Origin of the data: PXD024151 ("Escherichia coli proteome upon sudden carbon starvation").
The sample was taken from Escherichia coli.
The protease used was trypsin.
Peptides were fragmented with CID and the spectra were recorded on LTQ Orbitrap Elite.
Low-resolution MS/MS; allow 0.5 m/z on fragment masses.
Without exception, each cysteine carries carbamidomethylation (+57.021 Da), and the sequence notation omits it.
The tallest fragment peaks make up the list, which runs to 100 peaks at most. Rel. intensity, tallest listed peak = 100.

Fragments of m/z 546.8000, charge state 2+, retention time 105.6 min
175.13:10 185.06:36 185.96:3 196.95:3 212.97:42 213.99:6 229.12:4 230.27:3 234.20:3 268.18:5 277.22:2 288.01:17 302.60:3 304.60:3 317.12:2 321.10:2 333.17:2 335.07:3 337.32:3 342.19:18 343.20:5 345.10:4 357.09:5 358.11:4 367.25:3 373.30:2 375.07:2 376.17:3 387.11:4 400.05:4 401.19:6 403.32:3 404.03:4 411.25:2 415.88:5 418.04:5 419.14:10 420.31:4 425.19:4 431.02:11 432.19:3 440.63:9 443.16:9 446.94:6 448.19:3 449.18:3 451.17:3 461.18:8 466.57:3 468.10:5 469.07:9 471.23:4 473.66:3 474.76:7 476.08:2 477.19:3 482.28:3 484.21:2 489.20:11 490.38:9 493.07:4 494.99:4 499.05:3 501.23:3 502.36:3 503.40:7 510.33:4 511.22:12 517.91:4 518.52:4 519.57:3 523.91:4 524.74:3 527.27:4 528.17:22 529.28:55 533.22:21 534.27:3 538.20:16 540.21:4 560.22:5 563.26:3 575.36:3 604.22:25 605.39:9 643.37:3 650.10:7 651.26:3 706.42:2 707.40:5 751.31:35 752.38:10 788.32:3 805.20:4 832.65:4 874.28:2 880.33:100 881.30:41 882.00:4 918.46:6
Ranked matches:
1. IVEFANMIR, confident
Modifications: none
Share of listed intensity explained: 52%
Bond coverage: 7 of 8
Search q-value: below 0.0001
Order not fixed by the main ion series: I1-V2
Assigned peaks: 175.13 is y1 | 288.01 is y2 | 419.14 is y3 | 533.22 is y4 | 604.22 is y5 | 751.31 is y6 | 880.33 is y7 | 440.63 is y7 2+ | 212.97 is b2 | 342.19 is b3 | 489.20 is b4 | 560.22 is b5 | 918.46 is b8 | 401.19 is y3-H2O | 471.23 is b4-H2O | 788.32 is b7-NH3 | 185.06 is a2 | 420.31 is y3 isotope | 534.27 is y4 isotope | 605.39 is y5 isotope | 752.38 is y6 isotope | 881.30 is y7 isotope